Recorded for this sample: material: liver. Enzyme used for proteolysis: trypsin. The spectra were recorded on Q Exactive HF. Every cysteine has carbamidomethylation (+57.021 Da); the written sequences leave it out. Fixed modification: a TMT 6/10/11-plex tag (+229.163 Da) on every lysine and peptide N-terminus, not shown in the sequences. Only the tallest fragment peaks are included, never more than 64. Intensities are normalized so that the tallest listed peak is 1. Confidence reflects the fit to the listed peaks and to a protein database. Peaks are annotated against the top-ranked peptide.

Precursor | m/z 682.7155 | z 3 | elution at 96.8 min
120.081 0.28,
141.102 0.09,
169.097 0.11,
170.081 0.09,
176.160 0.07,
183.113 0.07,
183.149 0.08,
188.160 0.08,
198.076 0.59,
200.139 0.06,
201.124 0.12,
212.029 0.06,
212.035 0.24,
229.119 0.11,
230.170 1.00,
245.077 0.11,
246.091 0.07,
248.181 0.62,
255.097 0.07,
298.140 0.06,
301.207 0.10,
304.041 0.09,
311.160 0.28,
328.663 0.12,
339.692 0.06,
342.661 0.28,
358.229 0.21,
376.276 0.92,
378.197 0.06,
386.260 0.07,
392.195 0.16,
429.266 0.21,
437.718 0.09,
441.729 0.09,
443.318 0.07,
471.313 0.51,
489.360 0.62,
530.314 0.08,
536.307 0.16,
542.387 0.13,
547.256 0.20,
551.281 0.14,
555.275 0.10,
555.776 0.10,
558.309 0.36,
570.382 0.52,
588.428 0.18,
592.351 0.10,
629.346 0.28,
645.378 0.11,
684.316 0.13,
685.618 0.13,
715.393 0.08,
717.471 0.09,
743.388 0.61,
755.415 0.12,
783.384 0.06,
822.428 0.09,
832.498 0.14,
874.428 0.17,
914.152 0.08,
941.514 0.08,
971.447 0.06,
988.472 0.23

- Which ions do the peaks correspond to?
  376.276 y1 +K | 489.360 y2 +L | 588.428 y3 +V | 717.471 y4 +E | 832.498 y5 +D | 301.207 b1 +A | 429.266 b2 +Q | 558.309 b3 +E | 629.346 b4 +A | 743.388 b5 +N | 874.428 b6 +M | 988.472 b7 +N | 971.447 b7-17 | 530.314 a3 | 715.393 a5 | 230.170 intact tag

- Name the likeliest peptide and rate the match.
  AQEANMNLLDEVLK
Reliability: secure
Not ruled out: nothing close

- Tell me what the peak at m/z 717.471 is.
  At m/z 717.471: y4, corresponding to the last 4 residues (EVLK), charge 1+.